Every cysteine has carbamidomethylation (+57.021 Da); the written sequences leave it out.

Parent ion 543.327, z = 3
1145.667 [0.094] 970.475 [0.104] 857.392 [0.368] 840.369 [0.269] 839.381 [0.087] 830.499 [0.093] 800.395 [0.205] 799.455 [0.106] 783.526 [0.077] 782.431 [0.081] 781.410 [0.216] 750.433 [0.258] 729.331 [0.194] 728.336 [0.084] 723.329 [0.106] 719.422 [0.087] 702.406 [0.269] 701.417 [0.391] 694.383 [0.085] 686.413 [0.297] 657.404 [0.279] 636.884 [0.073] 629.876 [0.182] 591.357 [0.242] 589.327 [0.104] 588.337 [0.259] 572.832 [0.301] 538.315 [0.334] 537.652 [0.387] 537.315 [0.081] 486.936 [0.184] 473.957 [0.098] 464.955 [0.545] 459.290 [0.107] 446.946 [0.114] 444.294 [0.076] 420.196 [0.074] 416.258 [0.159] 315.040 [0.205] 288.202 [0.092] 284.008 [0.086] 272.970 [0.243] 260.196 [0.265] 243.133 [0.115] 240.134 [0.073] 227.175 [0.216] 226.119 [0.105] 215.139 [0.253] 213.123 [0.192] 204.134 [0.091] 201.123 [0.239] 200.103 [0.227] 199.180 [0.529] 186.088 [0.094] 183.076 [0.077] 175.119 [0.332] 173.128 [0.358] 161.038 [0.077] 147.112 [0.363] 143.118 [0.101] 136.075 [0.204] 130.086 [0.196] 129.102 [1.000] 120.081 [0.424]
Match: KEILSLDKLEAQLK
Confidence: 0.99
Modifications: none
Elemental formula: C73H130N18O23
Monoisotopic mass: 1626.9556 Da
Intensity explained: 29%
Protein: Cyclin-G2 (CCNG2, Q16589)
Position in protein: 177-190
Measured neutral mass: 1626.959 Da
Order not shown by the fragments: E2-L4, S5-D7, A11-Q12
Fragment annotation: 129.10 y1-H2O, 701.42 y6, 537.65 prec-NH3+++, 147.11 y1, 572.83 y10++, 260.20 y2, 588.34 y5, 750.43 y13++, 130.09 y1-NH3, 459.29 y4, 799.46 b7, 782.43 b7-NH3, 537.32 prec-H2O+++, 240.13 b2-H2O

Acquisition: The sample material stems from Homo sapiens. The digestion used trypsin. Ion dissociation was performed by HCD.